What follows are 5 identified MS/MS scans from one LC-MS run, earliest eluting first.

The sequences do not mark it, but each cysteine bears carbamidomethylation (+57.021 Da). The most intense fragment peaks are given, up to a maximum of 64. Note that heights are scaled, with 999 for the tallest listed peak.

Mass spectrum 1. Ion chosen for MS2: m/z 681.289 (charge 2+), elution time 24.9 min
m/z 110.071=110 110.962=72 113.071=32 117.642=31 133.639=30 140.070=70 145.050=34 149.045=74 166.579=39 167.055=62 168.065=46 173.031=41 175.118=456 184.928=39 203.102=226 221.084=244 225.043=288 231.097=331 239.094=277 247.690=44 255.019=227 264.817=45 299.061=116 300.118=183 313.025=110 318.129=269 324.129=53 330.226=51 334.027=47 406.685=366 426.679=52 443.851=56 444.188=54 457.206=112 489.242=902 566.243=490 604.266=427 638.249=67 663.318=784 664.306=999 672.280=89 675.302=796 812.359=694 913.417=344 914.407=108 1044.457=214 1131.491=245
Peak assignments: {"y1": 175.118, "y4": 489.242, "y5": 604.266, "y6": 675.302, "y7": 812.359, "y7(2+)": 406.685, "y8": 913.417, "y8(2+)": 457.206, "y9": 1044.457, "y10": 1131.491, "y10(2+)": 566.243, "b2": 231.097, "b3": 318.129, "b3-18": 300.118, "a2": 203.102, "precursor-18(2+)": 672.280, "int(HAD)": 324.129, "Imm-H": 110.071}
Shortlist:
1. TESMTHADAQDR (99%)
PTMs: none
Formula: C52H84N18O23S

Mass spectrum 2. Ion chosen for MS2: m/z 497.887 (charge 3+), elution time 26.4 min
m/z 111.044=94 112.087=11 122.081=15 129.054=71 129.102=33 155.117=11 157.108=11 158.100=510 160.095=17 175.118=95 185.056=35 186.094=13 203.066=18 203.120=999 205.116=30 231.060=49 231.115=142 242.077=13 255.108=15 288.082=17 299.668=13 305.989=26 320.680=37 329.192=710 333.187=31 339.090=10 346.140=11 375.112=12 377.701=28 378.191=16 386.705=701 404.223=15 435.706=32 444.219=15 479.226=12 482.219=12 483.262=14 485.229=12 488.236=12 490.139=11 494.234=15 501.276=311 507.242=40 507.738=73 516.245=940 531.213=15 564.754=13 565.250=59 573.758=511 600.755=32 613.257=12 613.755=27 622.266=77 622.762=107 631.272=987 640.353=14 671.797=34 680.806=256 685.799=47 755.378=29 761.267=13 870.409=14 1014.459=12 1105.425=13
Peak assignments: {"y1": 175.118, "y3": 333.187, "y4": 404.223, "y5": 501.276, "y6(2+)": 329.192, "y7(2+)": 386.705, "y8(2+)": 444.219, "y10(2+)": 516.245, "y11(2+)": 573.758, "y12(2+)": 631.272, "y13(2+)": 680.806, "b2": 231.115, "b3": 346.140, "y1-18": 157.108, "y5-18": 483.262, "y6-17": 640.353, "y6-17(2+)": 320.680, "y7-17": 755.378, "y7-18(2+)": 377.701, "y7-17(2+)": 378.191, "y8-17": 870.409, "y8-17(2+)": 435.706, "y9-17(2+)": 479.226, "y10-17": 1014.459, "y10-18(2+)": 507.242, "y11-18(2+)": 564.754, "y11-17(2+)": 565.250, "y12-18(2+)": 622.266, "y12-17(2+)": 622.762, "y13-18(2+)": 671.797, "a2": 203.120, "int(SD-18)": 185.056, "int(SD)": 203.066, "int(DD)": 231.060, "int(DDG)": 288.082, "int(DDGS)": 375.112, "Imm-R-17": 112.087}
Shortlist:
1. MVDDGSDDRPAGTR (99%)
PTMs: none
Formula: C57H94N20O25S

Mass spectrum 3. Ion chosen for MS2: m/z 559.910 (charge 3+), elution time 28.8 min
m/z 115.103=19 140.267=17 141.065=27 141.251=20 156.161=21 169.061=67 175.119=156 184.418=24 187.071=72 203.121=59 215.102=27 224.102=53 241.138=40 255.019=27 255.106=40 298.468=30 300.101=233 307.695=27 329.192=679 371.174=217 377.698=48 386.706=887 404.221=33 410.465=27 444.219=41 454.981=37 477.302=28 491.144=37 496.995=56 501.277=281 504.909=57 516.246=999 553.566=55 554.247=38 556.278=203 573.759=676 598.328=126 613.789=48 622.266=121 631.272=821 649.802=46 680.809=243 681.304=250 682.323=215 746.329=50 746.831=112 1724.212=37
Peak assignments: {"y1": 175.119, "y4": 404.221, "y5": 501.277, "y6(2+)": 329.192, "y7(2+)": 386.706, "y8(2+)": 444.219, "y10(2+)": 516.246, "y11(2+)": 573.759, "y12(2+)": 631.272, "y13(2+)": 680.809, "y14(2+)": 746.329, "b2": 187.071, "y7-18(2+)": 377.698, "y12-18(2+)": 622.266, "b2-18": 169.061, "b3-18": 300.101, "int(VD)": 215.102}
Shortlist:
1. Q[Deamidated]GMVDDGSDDRPAGTR (98%)
PTMs: deamidation on Q1
Formula: C64H104N22O29S

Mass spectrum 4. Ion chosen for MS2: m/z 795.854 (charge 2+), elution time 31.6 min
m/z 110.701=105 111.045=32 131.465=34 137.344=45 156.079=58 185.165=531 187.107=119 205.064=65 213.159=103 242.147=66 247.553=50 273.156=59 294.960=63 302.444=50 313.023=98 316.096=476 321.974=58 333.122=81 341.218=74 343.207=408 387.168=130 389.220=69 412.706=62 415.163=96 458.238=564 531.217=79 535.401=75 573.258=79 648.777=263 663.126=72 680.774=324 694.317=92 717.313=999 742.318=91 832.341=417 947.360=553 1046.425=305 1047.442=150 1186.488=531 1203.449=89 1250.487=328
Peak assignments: {"y2": 187.107, "y3": 343.207, "y4": 458.238, "y5": 573.258, "y7": 717.313, "y8": 832.341, "y9": 947.360, "y10": 1046.425, "y12": 1250.487, "b2": 213.159, "b3": 341.218, "y12-64": 1186.488, "y13-18(2+)": 680.774, "b14-18(2+)": 742.318, "a2": 185.165, "int(GM[Oxidation])": 205.064, "int(LQ)": 242.147, "int(QGM[Oxidation])": 333.122}
Shortlist:
1. VLQGM[Oxidation]VDDGSDDRPA (99%)
PTMs: oxidation on M5
Formula: C63H103N19O27S

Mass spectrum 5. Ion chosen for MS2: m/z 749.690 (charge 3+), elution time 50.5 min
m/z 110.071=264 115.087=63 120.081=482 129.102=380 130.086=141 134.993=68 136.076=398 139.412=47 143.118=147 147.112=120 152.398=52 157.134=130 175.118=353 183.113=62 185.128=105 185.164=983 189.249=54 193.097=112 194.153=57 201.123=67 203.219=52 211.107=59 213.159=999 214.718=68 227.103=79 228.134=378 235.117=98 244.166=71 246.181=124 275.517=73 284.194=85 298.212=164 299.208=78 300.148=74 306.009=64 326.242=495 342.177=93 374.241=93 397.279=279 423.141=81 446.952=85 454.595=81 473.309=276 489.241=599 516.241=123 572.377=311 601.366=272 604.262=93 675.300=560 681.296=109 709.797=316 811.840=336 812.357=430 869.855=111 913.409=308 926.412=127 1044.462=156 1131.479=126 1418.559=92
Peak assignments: {"y1": 175.118, "y4": 489.241, "y5": 604.262, "y6": 675.300, "y7": 812.357, "y8": 913.409, "y9": 1044.462, "y10": 1131.479, "y12(2+)": 681.296, "y13(2+)": 709.797, "y15(2+)": 811.840, "b2": 213.159, "b3": 326.242, "b4": 397.279, "a2": 185.164, "int(LA-28)": 157.134, "int(LA)": 185.128, "int(ILA)": 298.212, "Imm-H": 110.071, "Imm-F": 120.081}
Shortlist:
1. VILAIDGFGTESMTHADAQDR (99%)
PTMs: none
Formula: C95H151N27O34S

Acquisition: The sample was obtained from Homo sapiens. Ions fragmented via HCD.